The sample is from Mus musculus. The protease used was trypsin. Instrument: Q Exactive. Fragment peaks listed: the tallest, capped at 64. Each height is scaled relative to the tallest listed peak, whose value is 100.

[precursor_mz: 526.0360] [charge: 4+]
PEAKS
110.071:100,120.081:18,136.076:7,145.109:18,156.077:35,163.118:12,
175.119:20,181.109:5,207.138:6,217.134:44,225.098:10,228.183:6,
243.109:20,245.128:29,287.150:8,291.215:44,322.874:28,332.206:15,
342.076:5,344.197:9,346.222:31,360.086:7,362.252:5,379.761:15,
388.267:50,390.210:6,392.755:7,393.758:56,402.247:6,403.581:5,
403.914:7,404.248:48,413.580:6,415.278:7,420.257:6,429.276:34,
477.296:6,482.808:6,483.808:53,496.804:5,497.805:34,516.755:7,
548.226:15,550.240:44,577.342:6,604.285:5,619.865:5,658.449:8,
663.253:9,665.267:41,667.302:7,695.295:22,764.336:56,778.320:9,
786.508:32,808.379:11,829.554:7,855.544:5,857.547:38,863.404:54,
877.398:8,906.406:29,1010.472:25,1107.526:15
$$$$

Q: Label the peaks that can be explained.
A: [(110.071, "Imm-H"), (764.336, "y6"), (393.758, "b5++"), (863.404, "y7"), (550.240, "y4"), (217.134, "int(PF-CO)"), (665.267, "y5"), (857.547, "b6"), (429.276, "b6++"), (497.805, "b7++"), (786.508, "b5"), (245.128, "int(PF)"), (1010.472, "y8"), (175.119, "y1"), (120.081, "Imm-F"), (145.109, "cleaved tag"), (1107.526, "y9"), (332.206, "b7+++"), (344.197, "int(PFV)"), (658.449, "b4"), (829.554, "a6"), (413.580, "b9+++"), (390.210, "y3"), (619.865, "b9++")]

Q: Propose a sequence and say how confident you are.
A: [iTRAQ4plex]-K[iTRAQ4plex]LGAQAHPFVVDC[Carbamidomethyl]SQR
P(correct): 0.99